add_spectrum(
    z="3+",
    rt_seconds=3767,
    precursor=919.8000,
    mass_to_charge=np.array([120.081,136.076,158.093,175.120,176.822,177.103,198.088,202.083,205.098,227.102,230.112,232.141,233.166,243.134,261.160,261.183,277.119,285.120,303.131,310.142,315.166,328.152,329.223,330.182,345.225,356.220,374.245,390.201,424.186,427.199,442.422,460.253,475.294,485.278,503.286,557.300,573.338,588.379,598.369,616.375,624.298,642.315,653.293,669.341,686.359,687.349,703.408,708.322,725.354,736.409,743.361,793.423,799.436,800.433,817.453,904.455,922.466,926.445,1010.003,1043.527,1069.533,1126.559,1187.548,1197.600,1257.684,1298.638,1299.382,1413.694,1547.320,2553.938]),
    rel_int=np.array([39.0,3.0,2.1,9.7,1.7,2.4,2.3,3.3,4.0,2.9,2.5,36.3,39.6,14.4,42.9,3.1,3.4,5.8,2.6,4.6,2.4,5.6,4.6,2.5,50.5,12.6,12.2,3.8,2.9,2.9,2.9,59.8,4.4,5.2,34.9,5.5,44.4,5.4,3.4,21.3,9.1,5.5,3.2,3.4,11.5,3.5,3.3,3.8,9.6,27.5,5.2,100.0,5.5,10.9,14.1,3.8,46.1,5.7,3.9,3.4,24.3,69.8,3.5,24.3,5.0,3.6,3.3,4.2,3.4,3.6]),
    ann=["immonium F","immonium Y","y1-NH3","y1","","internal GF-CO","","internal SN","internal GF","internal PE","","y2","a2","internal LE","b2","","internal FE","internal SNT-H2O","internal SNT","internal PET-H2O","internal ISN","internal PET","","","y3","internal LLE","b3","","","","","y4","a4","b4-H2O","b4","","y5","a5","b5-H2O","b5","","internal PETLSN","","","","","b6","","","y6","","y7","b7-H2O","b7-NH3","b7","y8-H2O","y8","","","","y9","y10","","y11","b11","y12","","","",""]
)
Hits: {"FLLEISNPETLSNTAGFEGYIDLGR isolated at M+1": "90%"}
Chemical formula: C124H190N30O41
Monoisotopic mass: 2755.3705 Da
Backbone bonds with an ion: 19 of 24
Source protein: Disabled homolog 2-interacting protein (DAB2IP, Q5VWQ8)
Position in protein: 591-615
Protein's organism: Homo sapiens

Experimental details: The sample is from Homo sapiens. Protease used: trypsin. Fragmentation technique: HCD.